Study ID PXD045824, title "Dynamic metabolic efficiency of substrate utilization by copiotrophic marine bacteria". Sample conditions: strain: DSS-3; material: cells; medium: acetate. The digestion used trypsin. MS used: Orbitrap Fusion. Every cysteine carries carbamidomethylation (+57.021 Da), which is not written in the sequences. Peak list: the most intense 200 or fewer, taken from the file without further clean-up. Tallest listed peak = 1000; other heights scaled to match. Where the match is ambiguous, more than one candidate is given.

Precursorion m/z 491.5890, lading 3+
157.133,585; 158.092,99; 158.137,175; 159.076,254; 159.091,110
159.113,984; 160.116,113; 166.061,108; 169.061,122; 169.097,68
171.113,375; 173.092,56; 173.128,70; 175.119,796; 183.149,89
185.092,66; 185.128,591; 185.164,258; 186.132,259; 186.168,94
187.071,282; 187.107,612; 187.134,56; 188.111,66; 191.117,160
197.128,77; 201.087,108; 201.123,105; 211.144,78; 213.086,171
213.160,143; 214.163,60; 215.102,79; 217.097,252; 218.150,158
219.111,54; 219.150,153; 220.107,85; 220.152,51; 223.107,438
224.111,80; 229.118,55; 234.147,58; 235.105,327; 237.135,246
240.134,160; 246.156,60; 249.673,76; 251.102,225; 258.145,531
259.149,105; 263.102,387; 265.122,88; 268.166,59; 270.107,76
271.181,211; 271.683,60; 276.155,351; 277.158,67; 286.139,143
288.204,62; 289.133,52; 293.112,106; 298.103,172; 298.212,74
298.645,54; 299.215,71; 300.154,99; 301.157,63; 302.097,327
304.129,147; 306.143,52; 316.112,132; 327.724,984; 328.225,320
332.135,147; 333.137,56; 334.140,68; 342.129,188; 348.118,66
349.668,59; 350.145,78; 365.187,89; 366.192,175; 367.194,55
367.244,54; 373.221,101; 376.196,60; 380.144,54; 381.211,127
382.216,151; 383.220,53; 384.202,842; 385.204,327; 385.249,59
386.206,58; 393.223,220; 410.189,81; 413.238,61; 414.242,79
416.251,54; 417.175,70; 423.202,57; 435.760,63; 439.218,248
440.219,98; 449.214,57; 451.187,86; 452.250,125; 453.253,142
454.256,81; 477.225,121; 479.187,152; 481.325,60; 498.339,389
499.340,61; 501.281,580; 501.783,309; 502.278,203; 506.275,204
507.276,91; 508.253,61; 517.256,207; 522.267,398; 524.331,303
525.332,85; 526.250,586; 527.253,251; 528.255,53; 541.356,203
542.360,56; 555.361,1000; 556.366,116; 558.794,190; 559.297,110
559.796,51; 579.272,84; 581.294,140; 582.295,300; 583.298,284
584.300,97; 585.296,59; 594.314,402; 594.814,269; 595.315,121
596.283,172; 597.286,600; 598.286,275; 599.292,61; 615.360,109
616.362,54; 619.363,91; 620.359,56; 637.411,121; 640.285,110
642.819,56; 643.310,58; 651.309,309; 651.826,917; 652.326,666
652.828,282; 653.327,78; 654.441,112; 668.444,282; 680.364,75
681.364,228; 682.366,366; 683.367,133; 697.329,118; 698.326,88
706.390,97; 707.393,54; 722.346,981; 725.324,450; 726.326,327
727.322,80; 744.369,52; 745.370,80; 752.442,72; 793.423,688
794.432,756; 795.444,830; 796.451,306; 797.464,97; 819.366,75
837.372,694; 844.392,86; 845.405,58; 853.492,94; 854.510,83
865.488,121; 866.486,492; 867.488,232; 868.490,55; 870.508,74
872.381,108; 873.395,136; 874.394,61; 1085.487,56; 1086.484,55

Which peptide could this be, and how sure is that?
AVDADMTDIPIRR - almost certain

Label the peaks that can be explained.
175.12	y1
541.36	y4
271.18	y4^2
654.44	y5
327.72	y5^2
870.51	y7
435.76	y7^2
501.28	y8^2
558.79	y9^2
594.31	y10^2
651.83	y11^2
171.11	b2
286.14	b3
158.09	y1-NH3
524.33	y4-NH3
637.41	y5-NH3
752.44	y6-NH3
853.49	y7-NH3
642.82	y11-H2O^2
643.31	y11-NH3^2
258.15	a3
302.10	DAD internal
367.24	PIR internal
259.15	a3 M+1
271.68	y4^2 M+1
328.23	y5^2 M+1
501.78	y8^2 M+1
525.33	y4-NH3 M+1
542.36	y4 M+1
559.30	y9^2 M+1
559.80	y9^2 M+2
594.81	y10^2 M+1
595.32	y10^2 M+2
652.33	y11^2 M+1
652.83	y11^2 M+2
653.33	y11^2 M+3
Probable second peptide in the scan: FVHPDEFASYEK (3+, m/z 490.23): y2 276.16, b3 384.20, y3 439.22, y4 526.25, b5 596.28, y5 597.29, b6 725.32, y7 873.40